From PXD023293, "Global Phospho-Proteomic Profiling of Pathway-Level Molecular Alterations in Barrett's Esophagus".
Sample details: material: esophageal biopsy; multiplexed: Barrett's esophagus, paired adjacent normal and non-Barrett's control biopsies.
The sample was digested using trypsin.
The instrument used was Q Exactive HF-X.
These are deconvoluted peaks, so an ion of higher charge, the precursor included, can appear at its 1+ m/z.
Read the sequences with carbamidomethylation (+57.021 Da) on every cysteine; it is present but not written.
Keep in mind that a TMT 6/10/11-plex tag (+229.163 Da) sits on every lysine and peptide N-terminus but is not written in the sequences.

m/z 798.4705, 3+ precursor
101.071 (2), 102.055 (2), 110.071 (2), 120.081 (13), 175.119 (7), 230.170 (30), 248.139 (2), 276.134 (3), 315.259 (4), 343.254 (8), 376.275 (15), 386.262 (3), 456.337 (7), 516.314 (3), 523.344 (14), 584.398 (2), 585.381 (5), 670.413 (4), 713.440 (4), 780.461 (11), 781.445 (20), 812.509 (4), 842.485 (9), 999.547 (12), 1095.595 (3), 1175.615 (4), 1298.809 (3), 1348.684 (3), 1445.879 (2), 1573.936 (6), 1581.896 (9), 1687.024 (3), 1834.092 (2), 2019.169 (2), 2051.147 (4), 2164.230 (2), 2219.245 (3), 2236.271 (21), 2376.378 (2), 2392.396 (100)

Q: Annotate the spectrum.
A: imm. Q = 101.07, imm. E = 102.06, imm. F = 120.08, y1 = 175.12, tag ion = 230.17, a1 = 315.26, b1 = 343.25, b2 = 456.34, b3 = 584.40, b6++ = 585.38, b5 = 812.51, y9 = 1095.60, b7 = 1298.81, b8 = 1445.88, b9 = 1573.94, y11 = 1581.90, b10 = 1687.02, b11 = 1834.09, b13 = 2019.17, y15 = 2051.15

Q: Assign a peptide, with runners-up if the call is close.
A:
#1 LLQLDKEFQLFQGVTR (confidence 99%)